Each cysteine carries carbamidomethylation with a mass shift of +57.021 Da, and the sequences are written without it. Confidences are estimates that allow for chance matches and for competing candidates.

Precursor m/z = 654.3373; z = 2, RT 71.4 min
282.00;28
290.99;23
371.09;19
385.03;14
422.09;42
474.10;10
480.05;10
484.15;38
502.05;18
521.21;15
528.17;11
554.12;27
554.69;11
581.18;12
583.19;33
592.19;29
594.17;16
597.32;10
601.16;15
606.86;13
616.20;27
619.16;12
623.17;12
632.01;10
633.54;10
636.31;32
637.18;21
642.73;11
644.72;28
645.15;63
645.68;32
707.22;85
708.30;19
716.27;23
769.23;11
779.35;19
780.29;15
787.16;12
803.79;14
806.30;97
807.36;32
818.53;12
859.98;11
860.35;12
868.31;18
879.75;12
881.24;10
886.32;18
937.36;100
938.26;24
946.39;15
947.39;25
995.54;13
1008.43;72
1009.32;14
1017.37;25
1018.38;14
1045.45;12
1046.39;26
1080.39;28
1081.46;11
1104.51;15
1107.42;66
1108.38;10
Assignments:
y3 +SGK 290.99
y4 +M 422.09
y5 +V 521.21
y6 +A 592.19
y7 +D 707.22
y8 +V 806.30
y9 +M 937.36
y10 +A 1008.43
y11 +V 1107.42
b4 371.09
b5 +M 502.05
b6 +V 601.16
b7 +D 716.27
b9 +AV 886.32
b10 +M 1017.37
b11 +S 1104.51
b3-H2O 282.00
b5-H2O 484.15
b6-H2O 583.19
b8-H2O 769.23
b9-H2O 868.31
a5 474.10
precursor-H2O++ 645.15
y7 13C 708.30
y8 13C 807.36
y9 13C 938.26
y10 13C 1009.32
b10 13C 1018.38
y11 13C 1108.38
What it could be:
1) VTVAMVDAVMSGK (confidence 99%)
Modifications: none
Explained intensity: 63%
Cleavages seen: 10 of 12
Measured neutral mass: 1306.660 Da
Residues whose order the peaks leave open: V1-T2, G12-K13

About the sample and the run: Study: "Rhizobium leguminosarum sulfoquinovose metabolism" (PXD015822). Sampled organism(s): Rhizobium cf. leguminosarum. Sample conditions: material: whole cell lysate; treatment: sulfoquinovose. The protein sample was treated with trypsin for digestion. Run on LTQ Orbitrap Elite, fragmented with CID. MS2 resolution: low (0.5 m/z tolerance).